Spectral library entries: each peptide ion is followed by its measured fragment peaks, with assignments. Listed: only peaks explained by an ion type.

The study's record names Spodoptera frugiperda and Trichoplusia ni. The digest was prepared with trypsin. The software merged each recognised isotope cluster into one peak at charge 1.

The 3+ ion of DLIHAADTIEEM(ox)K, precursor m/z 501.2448
[110.071,88%] [imm H]
[129.102,100%] [y1-H2O]
[130.086,36%] [y1-NH3]
[147.113,55%] [y1]
[201.123,65%] [a2]
[230.150,14%] [y2-CH4SO]
[294.147,26%] [y2]
[395.165,14%] [int HAAD]
[405.177,11%] [y3-H2O]
[479.263,18%] [b4]
[488.233,25%] [y4-CH4SO]
[534.221,15%] [y4-H2O]
[550.298,20%] [b5]
[552.230,29%] [y4]
[685.331,15%] [y12-NH3^2+]
[736.363,24%] [b7]
[819.404,15%] [b8-H2O]
Probability correct: 99%

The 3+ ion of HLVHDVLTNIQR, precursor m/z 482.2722
[110.072,74%] [imm H]
[158.092,11%] [y1-NH3]
[175.119,44%] [y1]
[223.156,8%] [a2]
[244.143,27%] [b4^2+]
[251.152,19%] [b2]
[257.139,12%] [y4-NH3^2+]
[332.208,10%] [b3-H2O]
[350.219,10%] [b3]
[352.159,6%] [int VHD]
[451.230,5%] [int VHDV]
[530.306,12%] [y4]
[602.304,100%] [b5]
[631.352,28%] [y5]
[673.378,24%] [a6]
[701.368,8%] [b6]
[744.437,18%] [y6]
Probability correct: 99%

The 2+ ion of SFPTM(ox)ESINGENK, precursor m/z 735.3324
[120.081,13%] [imm F]
[129.102,29%] [y1-H2O]
[130.086,7%] [y1-NH3]
[147.113,13%] [y1]
[171.113,32%] [int PT-CO]
[181.097,6%] [int PT-H2O]
[199.108,27%] [int PT]
[207.113,100%] [a2]
[235.107,11%] [b2]
[243.145,3%] [y2-H2O]
[244.129,9%] [y2-NH3]
[249.091,7%] [int TM(ox)]
[259.075,5%] [int M(ox)E-H2O]
[261.156,34%] [y2]
[277.085,6%] [int M(ox)E]
[301.114,4%] [int NGE]
[328.132,12%] [int PTM(ox)-H2O]
[346.143,9%] [int PTM(ox)]
[372.188,3%] [y3-H2O]
[378.133,3%] [int TM(ox)E]
[447.222,19%] [y4]
[475.188,15%] [int PTM(ox)E]
[561.263,28%] [y5]
[562.216,4%] [int PTM(ox)ES]
[674.349,9%] [y6]
[744.346,3%] [y7-NH3]
[761.379,31%] [y7]
[872.411,4%] [y8-H2O]
[873.402,5%] [y8-NH3]
[890.421,32%] [y8]
[973.458,29%] [y9-CH4SO]
[1020.435,4%] [y9-NH3]
[1037.457,30%] [y9]
[1074.505,24%] [y10-CH4SO]
[1121.484,3%] [y10-NH3]
[1138.505,30%] [y10]
[1171.559,47%] [y11-CH4SO]
[1217.543,14%] [y11-H2O]
[1235.557,64%] [y11]
Probability correct: 99%